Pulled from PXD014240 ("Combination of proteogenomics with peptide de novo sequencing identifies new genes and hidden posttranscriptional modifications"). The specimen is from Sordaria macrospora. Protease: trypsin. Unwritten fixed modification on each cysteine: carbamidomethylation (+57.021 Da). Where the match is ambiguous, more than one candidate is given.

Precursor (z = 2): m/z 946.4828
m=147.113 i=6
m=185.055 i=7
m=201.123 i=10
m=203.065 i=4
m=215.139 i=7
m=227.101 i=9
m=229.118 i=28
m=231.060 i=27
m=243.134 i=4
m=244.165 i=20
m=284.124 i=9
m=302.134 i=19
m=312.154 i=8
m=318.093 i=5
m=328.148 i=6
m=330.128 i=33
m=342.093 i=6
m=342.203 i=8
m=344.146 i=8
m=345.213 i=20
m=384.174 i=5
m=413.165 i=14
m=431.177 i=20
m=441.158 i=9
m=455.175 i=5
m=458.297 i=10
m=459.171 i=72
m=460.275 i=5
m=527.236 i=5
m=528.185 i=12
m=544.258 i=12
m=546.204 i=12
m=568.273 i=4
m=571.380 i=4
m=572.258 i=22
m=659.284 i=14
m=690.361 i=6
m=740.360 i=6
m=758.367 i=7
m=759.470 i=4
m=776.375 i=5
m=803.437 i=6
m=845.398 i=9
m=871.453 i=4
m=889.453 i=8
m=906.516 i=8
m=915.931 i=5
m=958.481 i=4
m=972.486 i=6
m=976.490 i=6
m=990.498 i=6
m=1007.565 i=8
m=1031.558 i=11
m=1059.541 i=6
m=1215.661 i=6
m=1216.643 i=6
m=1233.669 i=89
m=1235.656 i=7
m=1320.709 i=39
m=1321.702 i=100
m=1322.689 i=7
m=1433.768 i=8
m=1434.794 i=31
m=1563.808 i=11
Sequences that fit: {"N[Deamidated]DVEISPETFSTIITPK": "98%"}
Chemical formula: C84H134N18O31
Mass error: +2.5 ppm
Bond coverage: 13 of 16
Source protein: MGS-like domain-containing protein (SMACR_05730, A0A8S8ZBR0)
Location: 391-407
Neutral mass: 1890.951 Da
Marked peaks: {"147.113": "y1", "201.123": "int(IS)", "203.065": "a2", "215.139": "int(TI)", "227.101": "int(PE)", "229.118": "int(VE)", "231.060": "b2", "243.134": "int(EI)", "244.165": "y2", "302.134": "a3", "328.148": "int(PET)", "330.128": "b3", "342.203": "int(VEI)", "344.146": "int(DVE)", "345.213": "y3", "431.177": "a4", "441.158": "b4-H2O", "458.297": "y4", "459.171": "b4", "544.258": "a5", "571.380": "y5", "572.258": "b5", "659.284": "b6", "759.470": "y7", "906.516": "y8", "1007.565": "y9", "1215.661": "y11-H2O", "1216.643": "y11-NH3", "1233.669": "y11", "1320.709": "y12", "1433.768": "y13"}